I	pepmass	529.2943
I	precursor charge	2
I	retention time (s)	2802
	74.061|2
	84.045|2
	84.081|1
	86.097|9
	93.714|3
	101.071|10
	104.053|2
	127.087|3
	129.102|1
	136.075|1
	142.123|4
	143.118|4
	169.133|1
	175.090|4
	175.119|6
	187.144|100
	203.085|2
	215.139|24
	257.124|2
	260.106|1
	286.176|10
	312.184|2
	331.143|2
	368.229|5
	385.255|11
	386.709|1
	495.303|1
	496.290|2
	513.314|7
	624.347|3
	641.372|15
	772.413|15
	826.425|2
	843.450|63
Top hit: TIAMQQPLR (prob. 99%)
PTMs: none | Chemical formula: C45H80N14O13S | Matched intensity: 94% | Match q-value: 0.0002 | Source protein: Uncharacterized protein (PBR_1494, D8DTR0) | Location: 393-401 | Neutral mass: 1056.574 Da | Residues whose order the peaks leave open: T1-I2, P7-L8
Peak assignments:
a1: 74.061
Imm-Q-NH3: 84.045
Imm-L/I: 86.097
Imm-Q: 101.071
Imm-M: 104.053
internal AM-CO: 175.090
y1: 175.119
a2: 187.144
internal AM: 203.085
b2: 215.139
internal QQ: 257.124
internal MQ: 260.106
b3: 286.176
internal AMQ: 331.143
y3-NH3: 368.229
y3: 385.255
y6++: 386.709
y4-H2O: 495.303
y4-NH3: 496.290
y4: 513.314
y5-NH3: 624.347
y5: 641.372
y6: 772.413
y7-NH3: 826.425
y7: 843.450

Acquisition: The sample under study is from Segatella baroniae B14. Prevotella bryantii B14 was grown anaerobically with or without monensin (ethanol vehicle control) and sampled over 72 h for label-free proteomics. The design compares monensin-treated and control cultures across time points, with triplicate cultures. Sample details: strain: B14; material: cells; medium: M2-B. The sample was digested using trypsin. Which instrument and fragmentation? Q Exactive HF and HCD.